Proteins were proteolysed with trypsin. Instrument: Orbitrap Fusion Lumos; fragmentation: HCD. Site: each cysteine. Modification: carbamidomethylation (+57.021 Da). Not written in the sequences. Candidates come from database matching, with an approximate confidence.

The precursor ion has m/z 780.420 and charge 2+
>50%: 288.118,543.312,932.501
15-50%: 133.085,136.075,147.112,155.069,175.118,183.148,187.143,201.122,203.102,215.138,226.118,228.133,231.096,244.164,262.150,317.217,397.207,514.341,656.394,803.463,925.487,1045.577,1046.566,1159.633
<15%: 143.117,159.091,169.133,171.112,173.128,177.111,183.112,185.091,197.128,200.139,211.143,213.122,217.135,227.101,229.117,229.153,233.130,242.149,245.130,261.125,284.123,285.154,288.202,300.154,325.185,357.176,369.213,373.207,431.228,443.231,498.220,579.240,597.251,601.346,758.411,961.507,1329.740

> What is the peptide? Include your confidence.
TEGLNIEFLPEGIK [99%]

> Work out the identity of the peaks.
147.112 = y1, 317.217 = y3, 543.312 = y5, 656.394 = y6, 803.463 = y7, 932.501 = y8, 1159.633 = y10, 1329.740 = y12, 231.096 = b2, 288.118 = b3, 498.220 = b5-NH3, 203.102 = a2, 284.123 = PEG internal, 285.154 = GLN internal, 300.154 = EGL internal, 357.176 = NIE internal, 397.207 = LPEG internal

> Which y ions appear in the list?
y1, y3, y5, y6, y7, y8, y10 and y12.